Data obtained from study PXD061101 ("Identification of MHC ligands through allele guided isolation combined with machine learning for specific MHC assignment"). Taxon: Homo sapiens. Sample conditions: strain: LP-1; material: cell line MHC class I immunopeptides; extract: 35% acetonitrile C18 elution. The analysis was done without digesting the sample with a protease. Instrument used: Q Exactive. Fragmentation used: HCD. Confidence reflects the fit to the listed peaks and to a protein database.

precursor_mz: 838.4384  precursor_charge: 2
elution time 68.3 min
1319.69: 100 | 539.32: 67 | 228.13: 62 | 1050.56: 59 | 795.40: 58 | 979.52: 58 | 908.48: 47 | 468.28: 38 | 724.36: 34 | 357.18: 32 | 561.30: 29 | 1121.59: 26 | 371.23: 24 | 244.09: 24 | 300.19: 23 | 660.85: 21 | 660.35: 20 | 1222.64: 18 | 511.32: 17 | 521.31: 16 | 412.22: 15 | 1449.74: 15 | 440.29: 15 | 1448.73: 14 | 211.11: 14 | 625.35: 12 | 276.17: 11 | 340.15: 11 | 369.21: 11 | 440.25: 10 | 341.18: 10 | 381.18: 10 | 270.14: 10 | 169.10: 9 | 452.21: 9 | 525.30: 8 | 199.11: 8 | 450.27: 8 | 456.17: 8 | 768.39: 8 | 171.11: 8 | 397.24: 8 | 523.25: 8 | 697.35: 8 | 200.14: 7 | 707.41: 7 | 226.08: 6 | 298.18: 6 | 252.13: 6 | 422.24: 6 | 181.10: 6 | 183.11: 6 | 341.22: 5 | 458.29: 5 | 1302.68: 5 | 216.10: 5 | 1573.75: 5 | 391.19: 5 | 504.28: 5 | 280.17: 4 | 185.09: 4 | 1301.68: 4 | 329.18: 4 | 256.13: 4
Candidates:
  INEPTAAAIAYGLDRT | firm, 99%
Formula: C73H118N20O25
Bonds covered: 13 of 15
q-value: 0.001
From protein: Heat shock 70 kDa protein 1A (HSPA1A, P0DMV8)
Residues: 173-188
Assigned peaks: 171.11 [int. GL]; 181.10 [int. PT-H2O]; 199.11 [int. PT]; 200.14 [a2]; 211.11 [b2-NH3]; 216.10 [int. NE-CO]; 226.08 [int. NE-H2O]; 228.13 [b2]; 244.09 [int. NE]; 252.13 [int. PTA-H2O]; 270.14 [int. PTA]; 276.17 [y2]; 329.18 [a3]; 340.15 [b3-NH3]; 341.18 [int. PTAA]; 357.18 [b3]; 391.19 [y3]; 412.22 [int. PTAAA]; 504.28 [y4]; 525.30 [int. PTAAAI]; 561.30 [y5]; 660.35 [y13²⁺]; 660.85 [y13²⁺ iso1]; 697.35 [b7]; 724.36 [y6]; 768.39 [b8]; 795.40 [y7]; 908.48 [y8]; 979.52 [y9]; 1050.56 [y10]; 1121.59 [y11]; 1222.64 [y12]; 1301.68 [y13-H2O]; 1302.68 [y13-H2O iso1]; 1319.69 [y13]; 1448.73 [y14]; 1449.74 [y14 iso1]